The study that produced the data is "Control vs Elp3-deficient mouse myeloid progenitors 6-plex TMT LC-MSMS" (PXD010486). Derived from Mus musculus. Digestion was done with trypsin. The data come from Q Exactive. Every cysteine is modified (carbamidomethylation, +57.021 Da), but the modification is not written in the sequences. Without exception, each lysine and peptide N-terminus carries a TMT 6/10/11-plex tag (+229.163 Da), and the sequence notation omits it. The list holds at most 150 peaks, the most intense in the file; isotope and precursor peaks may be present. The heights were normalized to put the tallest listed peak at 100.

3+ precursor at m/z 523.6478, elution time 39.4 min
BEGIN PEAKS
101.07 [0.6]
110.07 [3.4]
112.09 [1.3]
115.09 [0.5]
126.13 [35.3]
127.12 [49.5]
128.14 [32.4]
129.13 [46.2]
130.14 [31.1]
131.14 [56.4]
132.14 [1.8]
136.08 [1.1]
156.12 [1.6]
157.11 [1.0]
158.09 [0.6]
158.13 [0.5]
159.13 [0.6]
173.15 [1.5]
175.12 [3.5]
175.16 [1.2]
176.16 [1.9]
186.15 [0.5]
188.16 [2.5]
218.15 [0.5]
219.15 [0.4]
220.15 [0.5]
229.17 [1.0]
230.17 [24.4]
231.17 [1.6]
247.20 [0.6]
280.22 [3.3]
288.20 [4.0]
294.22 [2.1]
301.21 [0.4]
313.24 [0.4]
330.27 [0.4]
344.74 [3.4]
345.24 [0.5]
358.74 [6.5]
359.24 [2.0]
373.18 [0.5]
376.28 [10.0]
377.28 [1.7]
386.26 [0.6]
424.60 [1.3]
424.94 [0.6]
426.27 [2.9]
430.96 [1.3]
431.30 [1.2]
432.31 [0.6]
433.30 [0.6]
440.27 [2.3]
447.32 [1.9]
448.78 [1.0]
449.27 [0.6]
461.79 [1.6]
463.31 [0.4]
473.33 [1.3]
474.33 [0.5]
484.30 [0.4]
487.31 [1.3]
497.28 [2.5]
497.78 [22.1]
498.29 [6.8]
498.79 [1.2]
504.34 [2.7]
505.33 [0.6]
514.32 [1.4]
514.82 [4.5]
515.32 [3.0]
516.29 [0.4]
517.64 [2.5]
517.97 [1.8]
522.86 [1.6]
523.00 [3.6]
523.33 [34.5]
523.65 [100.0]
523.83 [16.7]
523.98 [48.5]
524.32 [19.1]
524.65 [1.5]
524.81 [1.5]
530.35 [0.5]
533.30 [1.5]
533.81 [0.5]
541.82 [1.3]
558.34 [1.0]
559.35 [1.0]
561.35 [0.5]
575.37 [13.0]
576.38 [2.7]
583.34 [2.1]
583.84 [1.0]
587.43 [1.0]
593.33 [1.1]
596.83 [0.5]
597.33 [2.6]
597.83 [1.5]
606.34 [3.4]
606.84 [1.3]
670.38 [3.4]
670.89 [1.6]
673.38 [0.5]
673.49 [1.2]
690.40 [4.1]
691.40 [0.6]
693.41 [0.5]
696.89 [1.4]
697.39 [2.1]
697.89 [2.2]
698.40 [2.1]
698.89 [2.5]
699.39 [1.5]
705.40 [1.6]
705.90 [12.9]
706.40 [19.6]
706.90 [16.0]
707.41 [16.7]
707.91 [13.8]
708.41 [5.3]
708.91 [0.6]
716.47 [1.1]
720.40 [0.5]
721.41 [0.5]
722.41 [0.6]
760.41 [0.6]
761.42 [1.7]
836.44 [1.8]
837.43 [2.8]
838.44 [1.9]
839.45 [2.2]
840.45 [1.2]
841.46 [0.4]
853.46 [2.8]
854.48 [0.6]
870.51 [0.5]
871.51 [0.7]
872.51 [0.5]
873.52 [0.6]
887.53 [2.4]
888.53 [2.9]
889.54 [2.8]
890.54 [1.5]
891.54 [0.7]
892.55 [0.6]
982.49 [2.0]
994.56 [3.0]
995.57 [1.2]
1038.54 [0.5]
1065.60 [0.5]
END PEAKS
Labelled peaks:
376.28 → y1 +K
504.34 → y2 +Q
575.37 → y3 +A
690.40 → y4 +D
853.46 → y5 +Y
982.49 → y6 +E
587.43 → b1 +K
294.22 → b1 2+
716.47 → b2 +E
358.74 → b2 2+
440.27 → b3 2+ +Y
994.56 → b4 +D
497.78 → b4 2+
1065.60 → b5 +A
533.30 → b5 2+
597.33 → b6 2+ +Q
487.31 → y2-NH3
558.34 → y3-NH3
673.38 → y4-NH3
836.44 → y5-NH3
517.64 → prec-H2O 3+
523.65 → prec 3+
101.07 → imm. Q
136.08 → imm. Y
230.17 → cleaved tag
126.13 → tag reporter
127.12 → tag reporter
128.14 → tag reporter
129.13 → tag reporter
130.14 → tag reporter
131.14 → tag reporter
132.14 → tag reporter isotope
231.17 → cleaved tag isotope
377.28 → y1 isotope
498.29 → b4 2+ isotope
498.79 → b4 2+ 2nd isotope
523.98 → prec 3+ isotope
524.32 → prec 3+ 2nd isotope
524.65 → prec 3+ 3rd isotope
533.81 → b5 2+ isotope
576.38 → y3 isotope
597.83 → b6 2+ isotope
691.40 → y4 isotope
995.57 → b4 isotope
Putative peptide: KEYDAQK (confidence 0.99)
PTMs: only the fixed ones; Monoisotopic mass: 1567.9178 Da; Precursor error: +2.4 ppm; Bonds covered: 6 of 6; Neutral mass: 1567.922 Da; Order not fixed by the main ion series: none